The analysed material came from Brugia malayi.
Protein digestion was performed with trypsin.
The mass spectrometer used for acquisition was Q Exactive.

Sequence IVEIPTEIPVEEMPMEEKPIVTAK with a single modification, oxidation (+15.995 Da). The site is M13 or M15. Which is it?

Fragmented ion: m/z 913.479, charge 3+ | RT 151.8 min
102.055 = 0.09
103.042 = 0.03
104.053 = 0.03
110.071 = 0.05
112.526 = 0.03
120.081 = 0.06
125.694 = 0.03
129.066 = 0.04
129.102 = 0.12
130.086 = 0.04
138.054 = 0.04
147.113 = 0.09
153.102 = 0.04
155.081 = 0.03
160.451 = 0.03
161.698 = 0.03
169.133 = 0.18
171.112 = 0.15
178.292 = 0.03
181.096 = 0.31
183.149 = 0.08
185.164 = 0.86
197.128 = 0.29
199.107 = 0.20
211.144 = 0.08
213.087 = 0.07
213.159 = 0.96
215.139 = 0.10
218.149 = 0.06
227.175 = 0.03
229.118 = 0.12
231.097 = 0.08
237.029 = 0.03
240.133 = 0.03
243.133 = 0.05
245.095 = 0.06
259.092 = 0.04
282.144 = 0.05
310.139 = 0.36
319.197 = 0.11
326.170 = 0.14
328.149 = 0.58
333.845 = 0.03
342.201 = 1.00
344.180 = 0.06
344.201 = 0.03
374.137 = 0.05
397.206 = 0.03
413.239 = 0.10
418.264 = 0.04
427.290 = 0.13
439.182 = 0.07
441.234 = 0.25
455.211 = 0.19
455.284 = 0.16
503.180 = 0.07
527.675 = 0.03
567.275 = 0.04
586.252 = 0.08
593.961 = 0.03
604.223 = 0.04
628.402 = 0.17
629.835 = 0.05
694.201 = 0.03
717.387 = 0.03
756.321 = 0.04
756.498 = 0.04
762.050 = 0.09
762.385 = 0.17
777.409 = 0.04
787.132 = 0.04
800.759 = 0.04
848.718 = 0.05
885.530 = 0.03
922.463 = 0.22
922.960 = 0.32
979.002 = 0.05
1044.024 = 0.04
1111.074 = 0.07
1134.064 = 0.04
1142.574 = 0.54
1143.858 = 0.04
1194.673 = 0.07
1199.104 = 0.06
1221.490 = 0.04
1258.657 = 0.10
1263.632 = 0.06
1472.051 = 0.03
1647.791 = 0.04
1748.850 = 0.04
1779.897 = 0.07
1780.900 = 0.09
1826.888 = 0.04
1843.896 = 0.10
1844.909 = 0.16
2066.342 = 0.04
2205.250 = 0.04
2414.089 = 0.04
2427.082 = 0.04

A modification at M15 accounts for y11(2+) at 629.835 and y11 at 1258.657, whereas one at M13 does not. With the modification at M15, the peptide reads IVEIPTEIPVEEMPM[Oxidation]EEKPIVTAK.

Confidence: 99%
Matched peaks: {"y1": 147.11, "y2": 218.15, "y3": 319.20, "y4": 418.26, "y6": 628.40, "y7": 756.50, "y8": 885.53, "y11": 1258.66, "y11(2+)": 629.84, "y14": 1647.79, "y16": 1843.90, "y16(2+)": 922.46, "y17(2+)": 979.00, "y20(2+)": 1142.57, "y21(2+)": 1199.10, "y22(2+)": 1263.63, "b2": 213.16, "b3": 342.20, "b4": 455.28, "y1-18": 129.10, "y1-17": 130.09, "y11-64": 1194.67, "y16-17": 1826.89, "y20-17(2+)": 1134.06, "a2": 185.16, "a4": 427.29, "internal PV-28": 169.13, "internal PT-28": 171.11, "internal PT-18": 181.10, "internal IP-28": 183.15, "internal PV": 197.13, "internal PT": 199.11, "internal IP": 211.14, "internal TE-18": 213.09, "internal EI-28": 215.14, "internal VE": 229.12, "internal TE": 231.10, "internal EI": 243.13, "internal PM[Oxidation]": 245.10, "internal EE": 259.09, "internal PTE-18": 310.14, "internal PVE": 326.17, "internal PTE": 328.15, "internal TEI": 344.18, "internal PM[Oxidation]E": 374.14, "internal EIPT": 441.23, "internal PVEE": 455.21, "internal PM[Oxidation]EE": 503.18, "internal PVEEM": 586.25, "immonium E": 102.06, "immonium M": 104.05, "y16(2+) 13C": 922.96, "y16 13C": 1844.91}